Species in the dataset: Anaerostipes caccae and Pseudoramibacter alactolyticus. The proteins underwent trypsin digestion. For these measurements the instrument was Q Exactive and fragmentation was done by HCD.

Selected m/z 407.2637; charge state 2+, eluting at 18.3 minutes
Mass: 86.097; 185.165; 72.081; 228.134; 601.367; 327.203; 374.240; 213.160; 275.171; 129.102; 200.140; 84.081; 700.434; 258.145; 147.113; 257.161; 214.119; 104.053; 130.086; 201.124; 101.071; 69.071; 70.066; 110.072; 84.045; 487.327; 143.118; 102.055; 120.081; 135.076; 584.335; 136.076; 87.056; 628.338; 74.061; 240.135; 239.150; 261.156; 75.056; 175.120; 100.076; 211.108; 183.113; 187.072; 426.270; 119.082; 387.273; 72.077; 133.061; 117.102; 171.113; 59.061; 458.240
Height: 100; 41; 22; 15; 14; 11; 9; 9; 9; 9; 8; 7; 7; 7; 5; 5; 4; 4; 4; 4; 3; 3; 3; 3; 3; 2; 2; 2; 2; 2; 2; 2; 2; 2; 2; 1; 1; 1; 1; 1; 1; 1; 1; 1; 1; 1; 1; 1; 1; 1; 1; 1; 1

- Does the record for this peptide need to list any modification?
  No.

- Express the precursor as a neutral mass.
  812.513 Da, from (m/z − 1.00728) × 2.

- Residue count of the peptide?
  Residues: 7.

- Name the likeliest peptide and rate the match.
  1. IVNIVQK (prob. 0.99)

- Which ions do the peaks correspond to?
  immonium V at 72.081 | immonium Q-NH3 at 84.045 | immonium K-NH3 at 84.081 | immonium L/I at 86.097 | immonium N at 87.056 | immonium Q at 101.071 | y1-H2O at 129.102 | y1-NH3 at 130.086 | y1 at 147.113 | a2 at 185.165 | int NI-CO at 200.140 | b2 at 213.160 | int VN at 214.119 | int NI at 228.134 | y2-H2O at 257.161 | y2-NH3 at 258.145 | y2 at 275.171 | b3 at 327.203 | y3 at 374.240 | int VNIV at 426.270 | y4 at 487.327 | y5-NH3 at 584.335 | y5 at 601.367 | y6 at 700.434

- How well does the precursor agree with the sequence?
  Compared with the calculated m/z (407.2633), the error amounts to +1.1 ppm.